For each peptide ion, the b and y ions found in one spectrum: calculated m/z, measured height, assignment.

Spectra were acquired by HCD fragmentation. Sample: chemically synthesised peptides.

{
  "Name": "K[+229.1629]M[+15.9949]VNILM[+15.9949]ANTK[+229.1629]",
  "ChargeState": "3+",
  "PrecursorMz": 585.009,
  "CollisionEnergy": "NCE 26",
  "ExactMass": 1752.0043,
  "productMz": [359.710, 376.276, 405.223, 416.252, 461.765, 472.794, 477.323, 505.301, 546.311, 581.830, 591.366, 604.369, 662.403, 718.412, 809.439, 831.496, 922.523, 944.580],
  "height": [62, 50, 12, 100, 25, 50, 38, 25, 38, 12, 62, 12, 88, 38, 88, 50, 38, 25],
  "ann": ["b4++", "y1", "y5++", "b5++", "y6++", "b6++", "y2", "b2", "b7++", "b8++", "y3", "b3", "y4", "b4", "y5", "b5", "y6", "b6"]
}

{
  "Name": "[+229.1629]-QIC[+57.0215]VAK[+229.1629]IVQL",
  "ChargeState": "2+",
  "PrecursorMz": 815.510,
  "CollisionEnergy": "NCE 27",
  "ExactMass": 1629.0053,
  "productMz": [358.229, 471.313, 579.857, 636.399, 636.899, 685.933, 749.963],
  "height": [29, 14, 14, 57, 29, 100, 86],
  "ann": ["b1", "b2", "b6++", "b7++", "y9++", "b8++", "b9++"]
}

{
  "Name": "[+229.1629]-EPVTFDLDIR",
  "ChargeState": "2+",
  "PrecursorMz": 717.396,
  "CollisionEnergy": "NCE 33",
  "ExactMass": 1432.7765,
  "productMz": [175.119, 288.203, 359.213, 456.266, 516.314, 555.334, 656.382, 803.450, 879.457, 918.477, 1031.561, 1075.578, 1146.588],
  "height": [9, 100, 33, 1, 12, 5, 4, 2, 2, 11, 1, 13, 21],
  "ann": ["y1", "y2", "b1", "b2", "y4", "b3", "b4", "b5", "y7", "b6", "b7", "y9", "b8"]
}

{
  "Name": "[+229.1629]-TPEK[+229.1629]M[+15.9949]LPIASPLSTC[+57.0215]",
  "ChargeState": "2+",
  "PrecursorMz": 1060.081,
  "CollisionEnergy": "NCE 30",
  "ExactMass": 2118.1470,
  "productMz": [179.048, 280.096, 331.218, 367.128, 480.212, 557.313, 577.265, 636.375, 664.297, 692.917, 728.436, 735.334, 771.952, 820.478, 877.020, 894.975, 914.571, 920.536, 945.471, 971.060, 1058.555, 1061.607, 1174.691, 1271.743, 1384.827, 1455.865, 1542.897, 1562.848, 1753.033, 1788.944],
  "height": [21, 15, 33, 13, 2, 8, 90, 7, 29, 45, 58, 6, 100, 5, 70, 7, 8, 44, 26, 20, 3, 12, 33, 1, 17, 22, 28, 2, 2, 4],
  "ann": ["y1", "y2", "b1", "y3", "y4", "b3", "y5", "b7++", "y6", "b8++", "b9++", "y7", "b10++", "b11++", "b12++", "y14++", "b4", "b13++", "y9", "b14++", "y10", "b5", "b6", "b7", "b8", "b9", "b10", "y12", "b12", "y14"]
}

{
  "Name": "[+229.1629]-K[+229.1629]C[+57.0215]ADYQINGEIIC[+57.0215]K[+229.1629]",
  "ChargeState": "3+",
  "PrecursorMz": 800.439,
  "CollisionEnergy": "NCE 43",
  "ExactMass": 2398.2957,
  "productMz": [294.218, 374.233, 376.276, 409.752, 467.265, 536.306, 548.797, 587.428, 612.826, 649.390, 669.368, 726.389, 747.459, 754.900, 762.474, 818.496, 819.422, 933.523, 948.539, 1062.582, 1096.586, 1224.645],
  "height": [2, 4, 24, 5, 100, 34, 17, 6, 27, 17, 2, 3, 2, 2, 5, 2, 2, 16, 3, 2, 3, 3],
  "ann": ["b1++", "b2++", "y1", "b3++", "b4++", "y2", "b5++", "b1", "b6++", "y3", "b7++", "b8++", "b2", "b9++", "y4", "b3", "b10++", "b4", "y6", "y7", "b5", "b6"]
}